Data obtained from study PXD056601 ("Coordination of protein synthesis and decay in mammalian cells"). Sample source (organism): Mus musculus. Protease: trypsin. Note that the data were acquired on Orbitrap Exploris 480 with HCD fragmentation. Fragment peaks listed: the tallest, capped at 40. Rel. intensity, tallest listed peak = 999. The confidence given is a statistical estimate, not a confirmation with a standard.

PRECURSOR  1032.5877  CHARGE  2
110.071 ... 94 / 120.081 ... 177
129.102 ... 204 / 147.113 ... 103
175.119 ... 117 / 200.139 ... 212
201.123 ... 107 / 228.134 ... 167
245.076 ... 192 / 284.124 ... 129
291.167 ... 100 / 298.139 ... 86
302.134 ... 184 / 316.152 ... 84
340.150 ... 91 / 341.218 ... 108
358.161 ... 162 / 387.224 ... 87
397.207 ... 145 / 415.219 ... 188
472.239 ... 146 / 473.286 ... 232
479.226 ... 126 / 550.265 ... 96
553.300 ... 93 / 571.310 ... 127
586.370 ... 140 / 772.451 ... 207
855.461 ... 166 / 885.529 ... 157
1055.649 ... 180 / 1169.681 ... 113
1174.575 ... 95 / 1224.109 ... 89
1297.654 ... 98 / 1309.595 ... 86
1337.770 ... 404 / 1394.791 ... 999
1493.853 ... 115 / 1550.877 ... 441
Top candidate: VDSLVGVGPANGLLWIGLQR
Probability correct: 99%
PTMs: none
Monoisotopic mass: 2063.1528 Da
Explained intensity: 63%
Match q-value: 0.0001
Taxon: Mus musculus
Order not shown by the fragments: V1-S3, P9-A10, G12-L13, G17-Q19
Peak labels: 175.12: y(1), 201.12: SL internal, 284.12: b(3)-H2O, 298.14: DSL-H2O internal, 302.13: b(3), 316.15: DSL internal, 387.22: a(4), 397.21: b(4)-H2O, 415.22: b(4), 473.29: y(4), 553.30: b(6)-H2O, 571.31: b(6), 586.37: y(5), 772.45: y(6), 885.53: y(7), 1055.65: y(9), 1169.68: y(10), 1337.77: y(12), 1394.79: y(13), 1493.85: y(14), 1550.88: y(15)
Likely interfering peptide: EDLAAFVEELDKVEAQEREDILAGMSGK/3 at m/z 1031.51, with 147.11: y(1), 245.08: b(2), 291.17: y(3), 358.16: b(3), 479.23: y(5), 550.27: y(6)